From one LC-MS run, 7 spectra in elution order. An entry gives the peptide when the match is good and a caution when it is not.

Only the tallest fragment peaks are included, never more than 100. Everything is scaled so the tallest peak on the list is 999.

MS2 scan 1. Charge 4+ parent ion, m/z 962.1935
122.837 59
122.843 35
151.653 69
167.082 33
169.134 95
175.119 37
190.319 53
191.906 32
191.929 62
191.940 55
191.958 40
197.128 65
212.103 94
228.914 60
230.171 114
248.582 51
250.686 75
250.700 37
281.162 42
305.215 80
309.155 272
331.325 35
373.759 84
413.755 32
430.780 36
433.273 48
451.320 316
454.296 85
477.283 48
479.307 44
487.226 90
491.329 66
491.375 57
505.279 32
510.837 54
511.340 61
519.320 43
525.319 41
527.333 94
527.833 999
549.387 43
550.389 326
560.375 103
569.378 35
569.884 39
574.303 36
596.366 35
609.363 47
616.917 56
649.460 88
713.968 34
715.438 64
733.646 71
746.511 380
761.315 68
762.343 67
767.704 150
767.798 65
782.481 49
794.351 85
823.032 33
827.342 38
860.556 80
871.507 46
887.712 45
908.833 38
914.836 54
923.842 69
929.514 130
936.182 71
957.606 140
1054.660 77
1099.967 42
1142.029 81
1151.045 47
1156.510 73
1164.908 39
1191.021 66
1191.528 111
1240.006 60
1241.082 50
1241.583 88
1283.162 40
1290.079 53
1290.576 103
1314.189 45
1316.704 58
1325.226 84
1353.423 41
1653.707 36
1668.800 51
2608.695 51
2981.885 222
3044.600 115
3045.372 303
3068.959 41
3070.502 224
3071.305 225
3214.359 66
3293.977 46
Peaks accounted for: y_1 at 451.32; y_2 at 550.39; y_3 at 649.46; y_4 at 746.51; y_4²⁺ at 373.76; y_5 at 860.56; y_5²⁺ at 430.78; y_6 at 957.61; y_6²⁺ at 479.31; y_7 at 1054.66; y_7²⁺ at 527.83; b_1 at 433.27; y_7-NH3²⁺ at 519.32; b_4-NH3²⁺ at 525.32; internal-PPN at 309.16; internal-PPNPV at 505.28; cleaved tag at 305.22
Top candidate: [TMTpro]-QK[TMTpro]SNS[Phospho]QC[Carbamidomethyl]DS[Phospho]HDEEIS[Phospho]PTPPNPVVK[TMTpro]
Certainty: very low
Competing matches: [TMTpro]-QK[TMTpro]SNSQC[Carbamidomethyl]DS[Phospho]HDEEIS[Phospho]PT[Phospho]PPNPVVK[TMTpro] (very low); [TMTpro]-QK[TMTpro]S[Phospho]NSQC[Carbamidomethyl]DS[Phospho]HDEEIS[Phospho]PTPPNPVVK[TMTpro] (very low); [TMTpro]-QK[TMTpro]S[Phospho]NS[Phospho]QC[Carbamidomethyl]DSHDEEIS[Phospho]PTPPNPVVK[TMTpro] (very low)
The doubt is over which residue is modified.
Precursor neutral mass: 3844.745 Da

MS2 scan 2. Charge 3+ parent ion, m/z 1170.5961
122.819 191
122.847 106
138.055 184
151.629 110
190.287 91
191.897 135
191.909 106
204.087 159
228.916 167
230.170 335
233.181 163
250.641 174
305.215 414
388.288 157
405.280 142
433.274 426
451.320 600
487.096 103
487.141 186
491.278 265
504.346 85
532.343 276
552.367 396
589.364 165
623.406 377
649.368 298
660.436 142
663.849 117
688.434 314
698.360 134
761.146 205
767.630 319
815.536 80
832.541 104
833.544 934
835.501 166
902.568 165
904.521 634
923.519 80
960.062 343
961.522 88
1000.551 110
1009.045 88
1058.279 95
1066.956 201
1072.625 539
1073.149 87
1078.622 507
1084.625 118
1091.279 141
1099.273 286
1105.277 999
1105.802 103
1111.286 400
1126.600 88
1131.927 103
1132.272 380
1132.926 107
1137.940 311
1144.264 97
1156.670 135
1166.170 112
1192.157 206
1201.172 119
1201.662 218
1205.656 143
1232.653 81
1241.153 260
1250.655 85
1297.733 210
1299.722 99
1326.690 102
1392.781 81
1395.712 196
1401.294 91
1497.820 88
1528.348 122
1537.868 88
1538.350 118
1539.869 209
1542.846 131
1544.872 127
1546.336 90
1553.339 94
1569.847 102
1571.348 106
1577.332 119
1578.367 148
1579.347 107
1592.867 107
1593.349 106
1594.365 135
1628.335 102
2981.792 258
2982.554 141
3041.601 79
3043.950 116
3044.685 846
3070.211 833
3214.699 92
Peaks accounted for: y_1 at 451.32; y_2 at 552.37; y_3 at 623.41; y_5 at 833.54; y_6 at 1000.55; y_13²⁺ at 1009.05; b_1 at 433.27; b_2 at 532.34; b_3 at 589.36; b_4 at 688.43; b_5 at 835.50; b_9 at 1326.69; b_9²⁺ at 663.85; y_5-H2O at 815.54; y_6-H3PO4 at 902.57; y_13-H3PO4²⁺ at 960.06; y_17-H3PO4²⁺ at 1205.66; b_6-H3PO4 at 904.52; b_10-H3PO4 at 1395.71; b_10-H3PO4²⁺ at 698.36; a_1 at 405.28; a_2 at 504.35; a_4 at 660.44; precursor-H3PO4³⁺ at 1137.94; cleaved tag at 305.22
Top candidate: [TMTpro]-QVGVFS[Phospho]PARS[Phospho]PGTEEAK[TMTpro]S[Phospho]PLATK[TMTpro]
Certainty: very high
Chemical formula: C127[13C]21H247N32[15N]6O52P3 | Mass error: +2.1 ppm | Explained intensity: 33% | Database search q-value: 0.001 | Protein: [F-actin]-monooxygenase MICAL3 (Mical3, Q8CJ19) | Precursor neutral mass: 3508.766 Da

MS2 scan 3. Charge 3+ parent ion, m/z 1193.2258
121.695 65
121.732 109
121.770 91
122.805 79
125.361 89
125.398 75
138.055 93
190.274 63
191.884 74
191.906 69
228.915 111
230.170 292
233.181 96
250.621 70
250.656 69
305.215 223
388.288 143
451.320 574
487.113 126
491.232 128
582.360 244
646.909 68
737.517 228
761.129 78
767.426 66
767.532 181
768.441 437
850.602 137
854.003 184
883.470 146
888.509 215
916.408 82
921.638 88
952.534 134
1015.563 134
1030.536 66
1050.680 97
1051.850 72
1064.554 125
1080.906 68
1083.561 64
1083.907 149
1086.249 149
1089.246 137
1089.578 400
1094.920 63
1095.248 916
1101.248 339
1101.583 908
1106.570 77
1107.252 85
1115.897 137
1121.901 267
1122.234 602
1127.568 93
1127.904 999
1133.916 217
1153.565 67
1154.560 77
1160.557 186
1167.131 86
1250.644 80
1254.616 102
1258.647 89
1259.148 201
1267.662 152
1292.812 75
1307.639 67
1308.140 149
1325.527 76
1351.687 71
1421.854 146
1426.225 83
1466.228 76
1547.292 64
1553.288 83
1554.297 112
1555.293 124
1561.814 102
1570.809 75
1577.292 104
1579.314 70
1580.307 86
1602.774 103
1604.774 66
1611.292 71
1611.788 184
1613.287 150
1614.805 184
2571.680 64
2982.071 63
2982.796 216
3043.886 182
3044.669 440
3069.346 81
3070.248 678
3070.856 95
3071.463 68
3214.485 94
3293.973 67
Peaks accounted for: y_1 at 451.32; y_2 at 582.36; y_3 at 768.44; y_4 at 883.47; b_1 at 737.52; b_2 at 850.60; b_3 at 921.64; b_4 at 1050.68; b_6 at 1292.81; b_6²⁺ at 646.91; b_7 at 1421.85; b_9²⁺ at 854.00; y_7-H3PO4 at 1153.57; y_8-H3PO4 at 1254.62; b_10-H3PO4²⁺ at 888.51; b_11-H3PO4²⁺ at 952.53; b_13-H3PO4²⁺ at 1064.55; precursor-H3PO4³⁺ at 1160.56; cleaved tag at 305.22; y_7-H3PO4+i at 1154.56
Top candidate: [TMTpro]-K[TMTpro]IAELEEERS[Phospho]QGS[Phospho]TSNS[Phospho]DWMK[TMTpro]
Certainty: low
Competing matches: [TMTpro]-K[TMTpro]IAELEEERS[Phospho]QGS[Phospho]TS[Phospho]NSDWMK[TMTpro] (very low)
The doubt is over which residue is modified.
Protein: Microtubule-associated protein 1B (Map1b, P14873) | Precursor neutral mass: 3576.656 Da

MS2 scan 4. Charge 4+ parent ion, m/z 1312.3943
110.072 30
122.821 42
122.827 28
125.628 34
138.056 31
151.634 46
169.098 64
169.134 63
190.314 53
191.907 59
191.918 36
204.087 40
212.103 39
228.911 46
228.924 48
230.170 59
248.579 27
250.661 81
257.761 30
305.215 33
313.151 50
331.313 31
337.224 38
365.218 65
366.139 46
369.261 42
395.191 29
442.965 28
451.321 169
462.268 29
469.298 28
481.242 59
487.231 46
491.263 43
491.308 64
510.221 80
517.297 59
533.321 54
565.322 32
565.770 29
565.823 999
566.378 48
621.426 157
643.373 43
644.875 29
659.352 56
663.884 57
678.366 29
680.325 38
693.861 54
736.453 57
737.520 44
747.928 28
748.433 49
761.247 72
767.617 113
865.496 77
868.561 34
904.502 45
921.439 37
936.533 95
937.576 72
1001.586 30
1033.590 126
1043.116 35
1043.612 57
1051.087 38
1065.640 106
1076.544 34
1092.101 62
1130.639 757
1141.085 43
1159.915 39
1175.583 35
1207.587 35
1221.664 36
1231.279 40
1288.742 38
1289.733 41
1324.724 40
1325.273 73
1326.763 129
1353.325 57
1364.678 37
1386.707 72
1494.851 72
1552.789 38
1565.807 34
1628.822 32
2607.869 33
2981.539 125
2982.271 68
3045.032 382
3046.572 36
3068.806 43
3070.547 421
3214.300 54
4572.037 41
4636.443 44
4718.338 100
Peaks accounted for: y_1 at 451.32; y_3 at 621.43; y_4 at 736.45; y_5 at 865.50; y_6 at 936.53; y_7 at 1033.59; y_7²⁺ at 517.30; y_8 at 1130.64; y_8²⁺ at 565.82; y_10 at 1326.76; y_10²⁺ at 663.88; y_12 at 1494.85; y_12²⁺ at 747.93; b_1 at 737.52; b_1²⁺ at 369.26; b_2 at 868.56; b_6²⁺ at 659.35; b_3-H3PO4 at 937.58; b_3-H3PO4²⁺ at 469.30; b_4-H3PO4 at 1065.64; b_4-H3PO4²⁺ at 533.32; b_7-H3PO4 at 1386.71; b_7-H3PO4²⁺ at 693.86; b_12-H3PO4²⁺ at 1141.09; internal-PA at 169.10; internal-PN at 212.10; internal-PNT at 313.15; internal-PAPV at 365.22; internal-PPAE at 395.19; internal-PAPVP at 462.27; internal-PNTPA at 481.24; internal-PPAED at 510.22; cleaved tag at 305.22; y_12²⁺+i at 748.43
Top candidate: [TMTpro]-K[TMTpro]MS[Phospho]QPGS[Phospho]PS[Phospho]PK[TMTpro]TPTPST[Phospho]PGDTQPNTPAPVPPAEDGIK[TMTpro]
Certainty: very low
Competing matches: [TMTpro]-K[TMTpro]MS[Phospho]QPGS[Phospho]PS[Phospho]PK[TMTpro]TPTPSTPGDTQPNT[Phospho]PAPVPPAEDGIK[TMTpro] (very low); [TMTpro]-K[TMTpro]MS[Phospho]QPGS[Phospho]PS[Phospho]PK[TMTpro]TPT[Phospho]PSTPGDTQPNTPAPVPPAEDGIK[TMTpro] (very low); [TMTpro]-K[TMTpro]MS[Phospho]QPGS[Phospho]PS[Phospho]PK[TMTpro]TPTPS[Phospho]TPGDTQPNTPAPVPPAEDGIK[TMTpro] (very low)
The doubt is over which residue is modified.
Precursor neutral mass: 5245.548 Da

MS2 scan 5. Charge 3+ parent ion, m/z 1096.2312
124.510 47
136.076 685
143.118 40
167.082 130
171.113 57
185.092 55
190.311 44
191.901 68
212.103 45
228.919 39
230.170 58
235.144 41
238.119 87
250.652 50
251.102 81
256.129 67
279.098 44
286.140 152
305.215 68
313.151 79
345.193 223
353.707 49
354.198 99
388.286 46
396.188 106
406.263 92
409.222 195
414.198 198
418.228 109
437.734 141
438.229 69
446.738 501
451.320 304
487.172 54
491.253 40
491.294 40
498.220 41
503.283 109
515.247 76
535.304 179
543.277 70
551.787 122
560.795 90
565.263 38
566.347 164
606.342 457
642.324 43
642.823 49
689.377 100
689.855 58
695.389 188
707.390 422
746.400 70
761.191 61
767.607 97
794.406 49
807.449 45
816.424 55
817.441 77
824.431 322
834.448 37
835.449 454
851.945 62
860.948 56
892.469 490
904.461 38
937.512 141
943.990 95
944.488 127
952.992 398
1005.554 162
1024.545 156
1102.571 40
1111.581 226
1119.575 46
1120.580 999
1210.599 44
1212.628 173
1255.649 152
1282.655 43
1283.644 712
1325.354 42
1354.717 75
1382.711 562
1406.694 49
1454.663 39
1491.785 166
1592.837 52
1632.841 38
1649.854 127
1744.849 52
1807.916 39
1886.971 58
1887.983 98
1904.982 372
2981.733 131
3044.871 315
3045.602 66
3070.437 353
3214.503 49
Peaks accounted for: y_1 at 451.32; y_2 at 566.35; y_3 at 695.39; y_4 at 824.43; y_5 at 937.51; y_6 at 1024.55; y_7 at 1111.58; y_8 at 1212.63; y_10²⁺ at 689.86; y_11 at 1491.79; y_11²⁺ at 746.40; y_12 at 1592.84; y_13 at 1649.85; y_14²⁺ at 860.95; y_15 at 1807.92; y_15²⁺ at 904.46; y_16 at 1904.98; y_16²⁺ at 952.99; b_1 at 406.26; b_2 at 535.30; b_3 at 606.34; b_4 at 707.39; b_5 at 835.45; b_6 at 892.47; b_7 at 1005.55; b_8 at 1120.58; b_9 at 1283.64; b_10 at 1382.71; y_13-NH3 at 1632.84; y_13-H2O²⁺ at 816.42; y_14-H2O²⁺ at 851.95; y_16-H2O at 1886.97; y_16-H2O²⁺ at 943.99; y_16-NH3²⁺ at 944.49; b_4-H2O at 689.38; b_5-H2O at 817.44; b_8-H2O at 1102.57; a_5 at 807.45; a_9 at 1255.65; a_10 at 1354.72; internal-GL-CO at 143.12; internal-S[Dehydrated]P at 167.08; internal-GL at 171.11; internal-PS at 185.09; internal-PSA-H2O at 238.12; internal-DY-CO at 251.10; internal-PSA at 256.13; internal-DY at 279.10; internal-GLD at 286.14; internal-PSAG at 313.15; internal-QGLD at 414.20; internal-LDYV at 491.25; immonium Y at 136.08; cleaved tag at 305.22; y_16-H2O+i at 1887.98
Top candidate: [TMTpro]-TEATQGLDYVPSAGTIS[Dehydrated]PTSSLEEDK[TMTpro]
Certainty: high
Chemical formula: C130[13C]14H230N30[15N]4O52 | Mass error: -1.0 ppm | Explained intensity: 72% | Protein: Microtubule-associated protein 1A (Map1a, Q9QYR6) | Precursor neutral mass: 3285.672 Da

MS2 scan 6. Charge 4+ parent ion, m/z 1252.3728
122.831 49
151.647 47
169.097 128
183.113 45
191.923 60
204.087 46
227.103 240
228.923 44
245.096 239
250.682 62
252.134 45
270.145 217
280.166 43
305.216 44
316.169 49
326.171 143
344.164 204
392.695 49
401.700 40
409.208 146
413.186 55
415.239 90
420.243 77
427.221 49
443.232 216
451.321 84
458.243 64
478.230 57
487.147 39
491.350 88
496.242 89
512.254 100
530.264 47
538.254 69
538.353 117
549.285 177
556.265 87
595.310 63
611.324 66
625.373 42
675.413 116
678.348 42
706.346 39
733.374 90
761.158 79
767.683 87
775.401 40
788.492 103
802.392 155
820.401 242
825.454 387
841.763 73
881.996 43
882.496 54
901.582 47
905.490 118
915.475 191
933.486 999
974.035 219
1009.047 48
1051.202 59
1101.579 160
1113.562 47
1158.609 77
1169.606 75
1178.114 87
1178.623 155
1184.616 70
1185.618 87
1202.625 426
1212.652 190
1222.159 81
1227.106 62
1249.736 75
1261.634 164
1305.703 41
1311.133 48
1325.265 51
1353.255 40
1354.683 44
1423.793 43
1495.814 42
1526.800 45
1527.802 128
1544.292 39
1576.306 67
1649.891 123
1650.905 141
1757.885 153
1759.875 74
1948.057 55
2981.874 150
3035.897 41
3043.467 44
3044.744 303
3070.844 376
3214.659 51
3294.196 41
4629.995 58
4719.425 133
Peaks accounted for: y_1 at 451.32; y_2 at 538.35; y_3 at 675.41; y_4 at 788.49; y_5 at 901.58; y_8 at 1249.74; y_8²⁺ at 625.37; y_10 at 1423.79; y_12 at 1649.89; y_12²⁺ at 825.45; y_13²⁺ at 882.00; y_15²⁺ at 974.04; b_1 at 420.24; b_2 at 549.29; b_4 at 733.37; b_5 at 820.40; b_6 at 933.49; b_8 at 1101.58; b_9 at 1202.63; b_12 at 1527.80; b_14 at 1757.89; y_18-H2O²⁺ at 1169.61; y_20-H3PO4²⁺ at 1261.63; y_22-H3PO4²⁺ at 1354.68; b_5-H2O at 802.39; b_6-H2O at 915.48; b_9-H2O at 1184.62; a_6 at 905.49; internal-PA at 169.10; internal-EP at 227.10; internal-PM[Oxidation] at 245.10; internal-PAT-H2O at 252.13; internal-PAT at 270.15; internal-PEV at 326.17; internal-PM[Oxidation]V at 344.16; internal-TPEV at 427.22; internal-PM[Oxidation]VV at 443.23; internal-PATPE at 496.24; internal-PM[Oxidation]VVS at 530.26; internal-PEVTE at 556.27; internal-PATPEV at 595.31; cleaved tag at 305.22; y_13²⁺+i at 882.50; b_9-H2O+i at 1185.62; y_12+i at 1650.91
Top candidate: [TMTpro]-DEPSSLPATPEVTEPM[Oxidation]VVSVPS[Phospho]LES[Phospho]PSLPESSPNHILHSK[TMTpro] as its M+1 isotope
Certainty: high
Chemical formula: C200[13C]14H346N48[15N]4O78P2S | Explained intensity: 62% | Protein: Capping protein inhibiting regulator of actin like (Cracdl, E9Q3M9) | Precursor neutral mass: 5005.462 Da (M+1 peak)

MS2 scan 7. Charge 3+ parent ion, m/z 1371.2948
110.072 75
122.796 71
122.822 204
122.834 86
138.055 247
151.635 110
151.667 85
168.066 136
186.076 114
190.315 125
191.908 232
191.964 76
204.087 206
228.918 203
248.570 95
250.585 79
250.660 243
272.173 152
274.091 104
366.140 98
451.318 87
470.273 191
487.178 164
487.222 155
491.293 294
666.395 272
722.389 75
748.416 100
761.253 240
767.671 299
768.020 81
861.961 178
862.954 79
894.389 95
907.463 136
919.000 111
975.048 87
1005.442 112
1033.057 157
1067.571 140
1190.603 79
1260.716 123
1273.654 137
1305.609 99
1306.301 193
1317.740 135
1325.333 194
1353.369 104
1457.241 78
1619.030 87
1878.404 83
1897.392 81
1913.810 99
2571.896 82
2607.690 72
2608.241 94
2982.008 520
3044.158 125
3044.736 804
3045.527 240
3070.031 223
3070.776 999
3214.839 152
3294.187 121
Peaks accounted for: y_2 at 272.17; y_4 at 470.27; y_6 at 666.40; y_9 at 1005.44; b_4 at 748.42; b_10 at 1260.72; b_11 at 1317.74; b_15²⁺ at 861.96; b_17²⁺ at 975.05; y_9-H3PO4 at 907.46; y_13-H3PO4 at 1305.61; immonium H at 110.07
Top candidate: [TMTpro]-SQEVTAGGILGPGNHLLDS[Phospho]PSLT[Phospho]PGEDGDS[Phospho]PVPTPR
Certainty: low
Competing matches: [TMTpro]-SQEVTAGGILGPGNHLLDS[Phospho]PS[Phospho]LTPGEDGDS[Phospho]PVPTPR (very low); [TMTpro]-SQEVTAGGILGPGNHLLDSPS[Phospho]LT[Phospho]PGEDGDS[Phospho]PVPTPR (very low)
The doubt is over which residue is modified.
Protein: Chromodomain-helicase-DNA-binding protein 8 (Chd8, Q09XV5) | Precursor neutral mass: 4110.863 Da

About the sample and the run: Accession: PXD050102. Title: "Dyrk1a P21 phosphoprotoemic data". Sample from Mus musculus. The sample: material: whole brain; time: postnatal day 21; extract: phosphopeptide immunoaffinity enrichment. Digestion enzyme: trypsin. MS instrument: Orbitrap Fusion | fragmentation: HCD.